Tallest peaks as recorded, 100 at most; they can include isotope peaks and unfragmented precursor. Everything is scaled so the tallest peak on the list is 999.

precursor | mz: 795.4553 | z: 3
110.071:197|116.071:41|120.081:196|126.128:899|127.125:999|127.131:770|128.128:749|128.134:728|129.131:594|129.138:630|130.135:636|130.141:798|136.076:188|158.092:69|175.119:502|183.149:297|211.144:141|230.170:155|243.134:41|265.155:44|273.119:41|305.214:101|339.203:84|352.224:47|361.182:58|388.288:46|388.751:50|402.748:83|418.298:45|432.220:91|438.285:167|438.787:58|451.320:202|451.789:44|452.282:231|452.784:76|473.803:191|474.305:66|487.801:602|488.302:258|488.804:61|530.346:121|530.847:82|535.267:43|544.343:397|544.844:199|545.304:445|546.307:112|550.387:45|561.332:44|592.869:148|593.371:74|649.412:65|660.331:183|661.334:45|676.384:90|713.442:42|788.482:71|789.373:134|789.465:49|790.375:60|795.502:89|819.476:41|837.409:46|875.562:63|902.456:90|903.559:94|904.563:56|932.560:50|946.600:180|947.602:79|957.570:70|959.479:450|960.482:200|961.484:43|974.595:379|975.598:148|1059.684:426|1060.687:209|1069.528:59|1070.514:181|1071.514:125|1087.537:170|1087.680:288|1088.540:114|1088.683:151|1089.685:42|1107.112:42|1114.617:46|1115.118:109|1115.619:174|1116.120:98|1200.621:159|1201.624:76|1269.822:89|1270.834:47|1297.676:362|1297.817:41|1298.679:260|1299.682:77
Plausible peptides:
#1 [TMTpro]-RLETVALPLQGLEDLAADR [very strong, 99%]
Modifications: a TMTpro tag on the N-terminus; Elemental formula: C98[13C]7H179N27[15N]2O33; Calculated monoisotopic mass: 2383.3396 Da; Precursor mass error: +1.9 ppm; Cleavages seen: 15 of 18; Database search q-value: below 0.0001; Protein's organism: Homo sapiens; Observed mass: 2383.344 Da; Order not shown by the fragments: R1-E3, A17-D18
What each peak is: 127.125: reporter ion, 126.128: reporter ion, 130.141: reporter ion, 127.131: reporter ion, 128.128: reporter ion, 128.134: reporter ion, 130.135: reporter ion, 129.138: reporter ion, 487.801: b6^2+, 129.131: reporter ion, 175.119: y1, 959.479: y9, 545.304: y5, 1059.684: a7, 544.343: b7^2+, 974.595: b6, 1297.676: y12, 183.149: internal LP-CO, 1087.680: b7, 1298.679: y12 M+1, 488.302: b6^2+ M+1, 452.282: b5^2+, 1060.687: a7 M+1, 960.482: y9 M+1, 544.844: b7^2+ M+1, 660.331: y6, 1070.514: y10-NH3, 946.600: a6, 1087.537: y10, 1200.621: y11, 1088.683: b7 M+1, 592.869: b8^2+, 975.598: b6 M+1, 211.144: internal LP, 789.373: y7, 1071.514: y10-NH3 M+1, 1088.540: y10 M+1, 546.307: y5 M+1, 305.214: whole tag, 903.559: b5, 432.220: y4, 902.456: y8, 1269.822: a9, 339.203: internal PLQ, 402.748: b4^2+, 947.602: a6 M+1, 1299.682: y12 M+2, 452.784: b5^2+ M+1, 1201.624: y11 M+1, 593.371: b8^2+ M+1, 957.570: b6-NH3, 158.092: y1-NH3, 649.412: b9^2+, 875.562: a5, 488.804: b6^2+ M+2, 790.375: y7 M+1, 1069.528: y10-H2O, 361.182: y3, 904.563: b5 M+1, 352.224: b3^2+, 1270.834: a9 M+1, 661.334: y6 M+1, 535.267: y10-H2O^2+, 961.484: y9 M+2, 713.442: b10^2+, 1089.685: b7 M+2, 273.119: y2-NH3, 1297.817: b9, 243.134: internal LE

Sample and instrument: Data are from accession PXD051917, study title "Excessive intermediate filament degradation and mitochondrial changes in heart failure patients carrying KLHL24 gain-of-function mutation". Material from Homo sapiens was analysed. Protease for the digest: trypsin. The instrument in this experiment was Orbitrap Exploris 480; ions were fragmented by HCD.